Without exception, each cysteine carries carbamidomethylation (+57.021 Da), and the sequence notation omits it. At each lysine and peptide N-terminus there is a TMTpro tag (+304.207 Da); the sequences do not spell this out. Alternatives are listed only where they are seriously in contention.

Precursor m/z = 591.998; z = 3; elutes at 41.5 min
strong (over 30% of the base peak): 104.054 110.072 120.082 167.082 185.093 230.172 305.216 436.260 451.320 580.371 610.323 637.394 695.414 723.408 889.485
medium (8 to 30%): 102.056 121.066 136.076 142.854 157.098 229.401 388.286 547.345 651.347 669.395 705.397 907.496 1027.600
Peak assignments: y3 (637.394); b3 (610.323); y1 (451.320); b4 (723.408); Imm-M (104.054); a4 (695.414); cleaved tag (305.216); y2 (580.371); b6-H2O (889.485); b1 (436.260); PS-H2O internal (167.082); PS internal (185.093); b4-H2O (705.397); b6 (907.496); VG internal (157.098); Imm-E (102.056)
ID: MSSIPSMVGEK
Estimated probability: 99%
Chemical formula: C64[13C]14H134N14[15N]4O23S2 | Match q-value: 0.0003

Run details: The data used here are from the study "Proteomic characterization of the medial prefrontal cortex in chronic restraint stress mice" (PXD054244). The sample analysed here came from Mus musculus. Recorded for this sample: material: medial prefrontal cortex. Digest: trypsin. Data acquired on Orbitrap Fusion Lumos.